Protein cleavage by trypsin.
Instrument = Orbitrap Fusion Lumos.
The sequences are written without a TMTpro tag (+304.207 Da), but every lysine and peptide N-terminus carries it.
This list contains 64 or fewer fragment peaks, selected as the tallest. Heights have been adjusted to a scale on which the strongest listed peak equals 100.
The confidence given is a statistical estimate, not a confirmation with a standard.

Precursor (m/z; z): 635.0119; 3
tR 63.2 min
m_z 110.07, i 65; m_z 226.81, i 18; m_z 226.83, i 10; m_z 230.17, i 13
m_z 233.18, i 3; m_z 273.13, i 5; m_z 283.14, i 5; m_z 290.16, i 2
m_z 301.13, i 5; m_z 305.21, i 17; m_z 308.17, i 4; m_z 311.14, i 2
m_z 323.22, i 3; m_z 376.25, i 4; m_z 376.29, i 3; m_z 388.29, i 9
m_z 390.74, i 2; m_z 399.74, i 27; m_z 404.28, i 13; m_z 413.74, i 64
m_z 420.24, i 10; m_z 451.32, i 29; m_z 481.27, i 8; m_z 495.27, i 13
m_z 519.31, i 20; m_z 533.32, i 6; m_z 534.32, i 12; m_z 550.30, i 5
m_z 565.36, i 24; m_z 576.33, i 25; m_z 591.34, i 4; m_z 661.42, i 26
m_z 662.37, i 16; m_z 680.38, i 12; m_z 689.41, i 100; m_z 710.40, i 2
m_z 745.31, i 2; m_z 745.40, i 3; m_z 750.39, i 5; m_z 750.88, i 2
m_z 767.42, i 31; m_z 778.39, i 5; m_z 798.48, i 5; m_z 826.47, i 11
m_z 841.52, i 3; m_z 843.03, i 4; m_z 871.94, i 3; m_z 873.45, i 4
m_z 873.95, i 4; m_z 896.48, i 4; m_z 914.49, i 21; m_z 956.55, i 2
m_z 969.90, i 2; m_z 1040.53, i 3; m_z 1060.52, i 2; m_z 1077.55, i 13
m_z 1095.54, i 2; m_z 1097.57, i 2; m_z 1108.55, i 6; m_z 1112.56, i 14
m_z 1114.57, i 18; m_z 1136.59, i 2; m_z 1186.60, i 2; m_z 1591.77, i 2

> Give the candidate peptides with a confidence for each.
- VDGLHYFSDNK: 0.99

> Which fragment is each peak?
H immonium = 110.07; internal HY-CO = 273.13; internal YF-CO = 283.14; internal HY = 301.13; whole tag = 305.21; internal GLH = 308.17; internal YF = 311.14; a1 = 376.29; b1 = 404.28; b5++ = 413.74; y1 = 451.32; b6++ = 495.27; b2 = 519.31; y2 = 565.36; b3 = 576.33; a4 = 661.42; y3 = 680.38; b4 = 689.41; y4 = 767.42; a5 = 798.48; b5 = 826.47; y5-H2O = 896.48; y5 = 914.49; y6-NH3 = 1060.52; y6 = 1077.55